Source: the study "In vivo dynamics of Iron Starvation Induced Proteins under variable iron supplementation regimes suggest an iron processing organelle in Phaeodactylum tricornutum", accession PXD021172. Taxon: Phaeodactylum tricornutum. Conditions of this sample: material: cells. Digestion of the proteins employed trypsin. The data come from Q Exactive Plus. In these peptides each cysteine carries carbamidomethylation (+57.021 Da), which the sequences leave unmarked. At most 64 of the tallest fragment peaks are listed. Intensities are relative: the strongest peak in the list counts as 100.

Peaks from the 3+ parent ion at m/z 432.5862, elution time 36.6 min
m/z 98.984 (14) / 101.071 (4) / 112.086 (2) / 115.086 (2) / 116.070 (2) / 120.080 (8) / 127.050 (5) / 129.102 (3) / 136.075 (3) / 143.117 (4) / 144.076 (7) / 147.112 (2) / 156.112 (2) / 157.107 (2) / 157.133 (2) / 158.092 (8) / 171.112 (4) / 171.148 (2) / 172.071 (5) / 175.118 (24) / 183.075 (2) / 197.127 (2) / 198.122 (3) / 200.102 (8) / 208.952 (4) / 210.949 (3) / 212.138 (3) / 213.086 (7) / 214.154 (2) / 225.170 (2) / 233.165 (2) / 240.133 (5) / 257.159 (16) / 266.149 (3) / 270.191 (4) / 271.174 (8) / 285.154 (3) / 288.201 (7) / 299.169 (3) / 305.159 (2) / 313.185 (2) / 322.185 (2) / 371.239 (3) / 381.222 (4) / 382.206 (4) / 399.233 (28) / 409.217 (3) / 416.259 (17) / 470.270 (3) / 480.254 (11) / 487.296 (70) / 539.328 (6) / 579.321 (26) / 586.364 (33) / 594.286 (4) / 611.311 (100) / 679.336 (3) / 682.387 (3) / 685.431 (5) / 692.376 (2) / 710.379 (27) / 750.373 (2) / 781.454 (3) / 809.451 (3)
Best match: RLEPDVVAQLR [near certain, 99%]
Mods: none; Formula: C56H98N18O17; Monoisotopic mass: 1294.7357 Da; Share of listed intensity explained: 72%; Bonds covered: 8 of 10; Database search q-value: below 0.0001; Precursor neutral mass: 1294.737 Da; Order not fixed by the main ion series: R1-L2, P4-D5
Assigned peaks:
m/z 101.071: immonium Q
m/z 112.086: immonium R-NH3
m/z 143.117: internal VA-CO
m/z 157.107: y1-H2O
m/z 158.092: y1-NH3
m/z 171.112: internal VA
m/z 175.118: y1
m/z 200.102: internal AQ
m/z 213.086: internal PD
m/z 240.133: b4-NH3 2+
m/z 270.191: b2
m/z 271.174: y2-NH3
m/z 288.201: y2
m/z 299.169: internal VAQ
m/z 313.185: internal AQL
m/z 371.239: a3
m/z 381.222: b3-H2O
m/z 382.206: b3-NH3
m/z 399.233: b3
m/z 416.259: y3
m/z 470.270: y4-NH3
m/z 487.296: y4
m/z 586.364: y5
m/z 594.286: b5-NH3
m/z 611.311: b5
m/z 682.387: a6
m/z 685.431: y6
m/z 710.379: b6
m/z 781.454: a7
m/z 809.451: b7